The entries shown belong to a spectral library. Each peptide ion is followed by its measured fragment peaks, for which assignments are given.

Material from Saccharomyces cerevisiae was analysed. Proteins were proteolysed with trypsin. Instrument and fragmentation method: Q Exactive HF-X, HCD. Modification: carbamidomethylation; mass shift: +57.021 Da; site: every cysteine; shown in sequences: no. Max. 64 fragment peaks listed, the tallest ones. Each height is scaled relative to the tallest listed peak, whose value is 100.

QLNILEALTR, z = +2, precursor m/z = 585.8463
[86.097 68] = imm(L/I)
[88.040 28]
[101.072 26] = a1
[111.414 17]
[123.117 21]
[158.093 28] = y1-17
[175.119 25] = y1
[184.170 26]
[197.128 24]
[202.108 21]
[214.156 47] = a2
[214.385 20]
[214.409 88]
[214.443 72]
[214.467 25]
[215.419 29]
[215.439 35]
[215.458 40]
[215.479 26]
[282.186 26]
[284.185 39]
[325.747 22]
[339.167 65] = b3-17
[359.035 22]
[383.554 21]
[460.291 24] = y4
[576.839 56] = precursor-18^2+
[589.331 72] = y5
[702.411 100] = y6
[776.578 23]
[815.497 28] = y7
[844.289 21]
[929.542 67] = y8
[952.335 23]
Certainty: confident